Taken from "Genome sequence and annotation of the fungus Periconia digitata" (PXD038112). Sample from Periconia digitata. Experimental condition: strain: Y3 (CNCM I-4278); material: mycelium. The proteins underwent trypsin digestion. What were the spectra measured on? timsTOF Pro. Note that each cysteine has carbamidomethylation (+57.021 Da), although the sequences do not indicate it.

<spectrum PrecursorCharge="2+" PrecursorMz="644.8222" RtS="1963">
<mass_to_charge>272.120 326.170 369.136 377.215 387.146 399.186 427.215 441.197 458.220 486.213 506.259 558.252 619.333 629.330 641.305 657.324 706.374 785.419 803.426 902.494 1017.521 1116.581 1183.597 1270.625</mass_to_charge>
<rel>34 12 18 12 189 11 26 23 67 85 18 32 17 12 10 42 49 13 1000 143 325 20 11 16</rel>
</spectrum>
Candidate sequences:
1. DGVDVPSLEMVK - 99%
Mods: none
Intensity explained: 96%
Taxon: Periconia digitata
Measured neutral mass: 1287.630 Da
Annotated peaks: b3 = 272.120 | b4-H2O = 369.136 | y3 = 377.215 | b4 = 387.146 | int DVPS = 399.186 | int PSLE = 427.215 | a5 = 458.220 | b5 = 486.213 | y4 = 506.259 | int PSLEM = 558.252 | y5 = 619.333 | int PSLEMV = 657.324 | y6 = 706.374 | y7-H2O = 785.419 | y7 = 803.426 | y8 = 902.494 | y9 = 1017.521 | y10 = 1116.581